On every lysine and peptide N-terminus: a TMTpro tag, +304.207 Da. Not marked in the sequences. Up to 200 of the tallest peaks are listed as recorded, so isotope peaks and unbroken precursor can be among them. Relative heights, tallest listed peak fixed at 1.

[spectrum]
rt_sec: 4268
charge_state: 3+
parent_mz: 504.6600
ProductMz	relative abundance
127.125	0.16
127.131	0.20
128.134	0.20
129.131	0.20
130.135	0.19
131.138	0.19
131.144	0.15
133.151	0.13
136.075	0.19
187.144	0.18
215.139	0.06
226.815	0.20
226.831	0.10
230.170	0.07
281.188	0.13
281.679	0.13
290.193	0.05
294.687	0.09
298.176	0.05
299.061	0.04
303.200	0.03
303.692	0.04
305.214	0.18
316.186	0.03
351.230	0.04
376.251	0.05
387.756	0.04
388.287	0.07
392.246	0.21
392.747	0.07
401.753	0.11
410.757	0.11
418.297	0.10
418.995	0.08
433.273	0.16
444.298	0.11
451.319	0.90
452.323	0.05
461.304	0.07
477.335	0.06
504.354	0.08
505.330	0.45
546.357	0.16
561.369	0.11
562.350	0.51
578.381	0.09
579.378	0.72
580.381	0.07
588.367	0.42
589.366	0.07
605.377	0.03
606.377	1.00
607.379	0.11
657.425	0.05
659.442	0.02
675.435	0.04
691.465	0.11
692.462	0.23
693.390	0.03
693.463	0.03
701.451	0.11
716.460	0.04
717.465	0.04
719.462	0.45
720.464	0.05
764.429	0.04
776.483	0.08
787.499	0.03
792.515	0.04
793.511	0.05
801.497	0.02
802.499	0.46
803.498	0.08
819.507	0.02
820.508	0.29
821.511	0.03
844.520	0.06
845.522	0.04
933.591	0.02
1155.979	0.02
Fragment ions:
* 451.319 = y1
* 579.378 = y2
* 290.193 = y2^2
* 692.462 = y3
* 793.511 = y4
* 392.246 = b1
* 606.377 = b3
* 719.462 = b4
* 820.508 = b5
* 933.591 = b6
* 561.369 = y2-H2O
* 562.350 = y2-NH3
* 281.679 = y2-NH3^2
* 675.435 = y3-NH3
* 776.483 = y4-NH3
* 588.367 = b3-H2O
* 701.451 = b4-H2O
* 802.499 = b5-H2O
* 477.335 = a2
* 578.381 = a3
* 691.465 = a4
* 792.515 = a5
* 187.144 = int LT-CO
* 215.139 = int LT
* 298.176 = int TLT-H2O
* 316.186 = int TLT
* 305.214 = intact tag
* 127.125 = reporter ion
* 127.131 = reporter ion
* 128.134 = reporter ion
* 129.131 = reporter ion
* 130.135 = reporter ion
* 131.138 = reporter ion
* 131.144 = reporter ion
* 133.151 = reporter ion
* 452.323 = y1 M+1
* 580.381 = y2 M+1
* 589.366 = b3-H2O M+1
* 607.379 = b3 M+1
* 693.463 = y3 M+1
* 720.464 = b4 M+1
* 803.498 = b5-H2O M+1
* 821.511 = b5 M+1
Putative IDs:
- SLTLTLQK (confidence 0.99)
Chemical formula: C56[13C]14H124N12[15N]4O19
Monoisotopic mass: 1510.9580 Da
Precursor error: +0.1 ppm
Intensity explained: 74%
Bonds covered: 6 of 7
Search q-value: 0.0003
Protein's organism: Bdellovibrio bacteriovorus
Observed mass: 1510.958 Da
Stretches of unproven order: L2-T3

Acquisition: Species sampled: Bdellovibrio bacteriovorus HD100. Protein digestion was performed with trypsin. The experiment used Orbitrap Fusion Lumos as its mass spectrometer.